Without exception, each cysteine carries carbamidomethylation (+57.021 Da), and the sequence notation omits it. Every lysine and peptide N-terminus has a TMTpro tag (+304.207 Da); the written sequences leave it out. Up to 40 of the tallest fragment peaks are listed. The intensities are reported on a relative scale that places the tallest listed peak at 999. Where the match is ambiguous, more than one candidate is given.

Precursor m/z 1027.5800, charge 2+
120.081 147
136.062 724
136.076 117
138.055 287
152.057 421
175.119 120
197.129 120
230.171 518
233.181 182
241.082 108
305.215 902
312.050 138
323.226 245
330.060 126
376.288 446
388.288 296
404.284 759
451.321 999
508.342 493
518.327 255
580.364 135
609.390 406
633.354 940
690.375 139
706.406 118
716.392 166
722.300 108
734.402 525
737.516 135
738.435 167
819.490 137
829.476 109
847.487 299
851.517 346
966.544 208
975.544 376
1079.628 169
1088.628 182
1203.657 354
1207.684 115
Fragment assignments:
451.321,y1 +K
508.342,y2 +G
609.390,y3 +T
738.435,y4 +E
851.517,y5 +L
966.544,y6 +D
1079.628,y7 +I
1207.684,y8 +Q
404.284,b1 +V
518.327,b2 +N
633.354,b3 +D
734.402,b4 +T
847.487,b5 +I
975.544,b6 +Q
1088.628,b7 +I
1203.657,b8 +D
716.392,b4-H2O
829.476,b5-H2O
376.288,a1
706.406,a4
819.490,a5
305.215,intact tag
What it could be: {"VNDTIQIDLETGK": "90%"}
Chemical formula: C77[13C]14H154N18[15N]4O30
Theoretical neutral mass: 2053.1552 Da
Precursor error: -4.8 ppm
Share of listed intensity explained: 68%
Bonds covered: 12 of 12
From protein: Small ribosomal subunit protein eS4 (Rps4x, P62702)
Protein's organism: Mus musculus
Residues the ladder does not order: none

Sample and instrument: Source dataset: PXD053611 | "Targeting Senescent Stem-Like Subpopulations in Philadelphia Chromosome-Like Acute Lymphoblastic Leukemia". The biological source of the sample is Mus musculus. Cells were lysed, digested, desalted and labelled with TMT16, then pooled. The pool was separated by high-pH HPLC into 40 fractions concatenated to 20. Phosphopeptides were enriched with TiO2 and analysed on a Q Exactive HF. The digestion used trypsin. Fragmentation was carried out by HCD, with Q Exactive HF as the instrument.